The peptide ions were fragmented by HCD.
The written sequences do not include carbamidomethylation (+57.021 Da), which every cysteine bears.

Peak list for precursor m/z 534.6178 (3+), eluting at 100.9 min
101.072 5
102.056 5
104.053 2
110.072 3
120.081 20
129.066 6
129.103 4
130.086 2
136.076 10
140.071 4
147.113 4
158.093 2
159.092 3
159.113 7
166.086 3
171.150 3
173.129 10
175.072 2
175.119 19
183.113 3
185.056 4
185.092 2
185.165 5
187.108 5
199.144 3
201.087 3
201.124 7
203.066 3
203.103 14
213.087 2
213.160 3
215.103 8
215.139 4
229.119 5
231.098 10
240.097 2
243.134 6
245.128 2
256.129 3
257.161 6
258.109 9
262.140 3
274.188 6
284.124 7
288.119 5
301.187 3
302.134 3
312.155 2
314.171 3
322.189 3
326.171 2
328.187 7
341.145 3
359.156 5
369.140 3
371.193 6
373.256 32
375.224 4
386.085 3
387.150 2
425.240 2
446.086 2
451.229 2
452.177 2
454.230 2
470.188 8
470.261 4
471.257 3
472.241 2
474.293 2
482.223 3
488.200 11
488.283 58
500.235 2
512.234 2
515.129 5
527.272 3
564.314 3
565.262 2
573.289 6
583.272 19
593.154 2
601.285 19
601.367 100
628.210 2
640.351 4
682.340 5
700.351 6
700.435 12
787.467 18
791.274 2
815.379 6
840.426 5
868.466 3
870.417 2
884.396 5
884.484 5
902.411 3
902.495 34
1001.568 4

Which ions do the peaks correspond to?
y1+ +R: 175.12
y2+ +V: 274.19
y3+ +V: 373.26
y4+ +D: 488.28
y5+ +L: 601.37
y5++: 301.19
y6+ +V: 700.44
y7+ +S: 787.47
y8+ +D: 902.50
y9+ +V: 1001.57
b2+ +TE: 231.10
b3+ +G: 288.12
b4+ +A: 359.16
b5+ +E: 488.20
b6+ +L: 601.29
b7+ +V: 700.35
b8+ +D: 815.38
b9+ +S: 902.41
y1-NH3+: 158.09
y2-NH3+: 257.16
y4-NH3+: 471.26
y8-H2O+: 884.48
b2-H2O+: 213.09
b4-H2O+: 341.15
b5-H2O+: 470.19
b6-H2O+: 583.27
b7-H2O+: 682.34
b9-H2O+: 884.40
a2+: 203.10
a6+: 573.29
internal GA-CO: 101.07
internal GA: 129.07
internal SV-CO: 159.11
internal VV-CO: 171.15
internal DS-CO: 175.07
internal DS-H2O: 185.06
internal LV-CO: 185.17
internal SV: 187.11
internal VV: 199.14
internal AE: 201.09
internal LD-CO: 201.12
internal DS: 203.07
internal LV: 213.16
internal VD: 215.10
internal EL-CO: 215.14
internal LD: 229.12
internal EGA-H2O: 240.10
internal EL: 243.13
internal EGA: 258.11
internal VDS-H2O: 284.12
internal VDS: 302.13
internal AEL: 314.17
internal LVD: 328.19
internal GAEL: 371.19
internal EGAE: 387.15
imm E: 102.06

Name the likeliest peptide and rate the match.
TEGAELVDSVLDVVR (prob. 0.99)

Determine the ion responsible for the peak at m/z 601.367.
m/z 601.367 = y5+; the last 5 residues (LDVVR), charge 1+.